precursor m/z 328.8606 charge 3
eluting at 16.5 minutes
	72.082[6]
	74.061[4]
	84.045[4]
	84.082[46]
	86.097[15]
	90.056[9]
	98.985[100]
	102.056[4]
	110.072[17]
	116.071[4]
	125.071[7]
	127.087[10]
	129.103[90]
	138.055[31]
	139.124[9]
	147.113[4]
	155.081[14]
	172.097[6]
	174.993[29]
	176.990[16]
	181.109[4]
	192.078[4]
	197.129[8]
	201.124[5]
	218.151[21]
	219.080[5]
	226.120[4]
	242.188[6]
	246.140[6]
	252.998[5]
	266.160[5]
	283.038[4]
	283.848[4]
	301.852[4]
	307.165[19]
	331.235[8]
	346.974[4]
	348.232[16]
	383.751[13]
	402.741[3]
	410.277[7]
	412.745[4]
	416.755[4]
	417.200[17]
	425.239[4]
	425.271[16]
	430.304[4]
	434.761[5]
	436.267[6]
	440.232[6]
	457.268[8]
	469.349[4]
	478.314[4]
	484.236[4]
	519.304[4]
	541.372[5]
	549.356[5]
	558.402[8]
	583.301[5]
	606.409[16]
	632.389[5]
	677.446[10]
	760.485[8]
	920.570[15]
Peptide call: AM(ox)AHKVIKA - 99%
Mods: oxidation on M2; Intensity explained: 30%; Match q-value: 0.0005; Source protein: Exonuclease 1 (EXO1, Q9UQ84); Taxon: Homo sapiens; Residues the ladder does not order: none
Fragment ions:
72.082,immonium V
84.082,immonium K-NH3
86.097,immonium L/I
90.056,y1
110.072,immonium H
155.081,b2-CH4SO
201.124,y2-NH3
218.151,y2
219.080,b2
226.120,b3-CH4SO
331.235,y3
348.232,y6(2+)
383.751,y7(2+)
425.271,y8-CH4SO(2+)
430.304,y4
457.268,y8(2+)
541.372,y5-NH3
558.402,y5

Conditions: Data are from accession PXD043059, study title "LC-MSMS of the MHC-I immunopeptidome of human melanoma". The sample derives from Homo sapiens. Sample conditions: extract: MHC class I immunoprecipitated peptides. The peptides were not produced by a protease digestion step. Note that the instrument was orbitrap.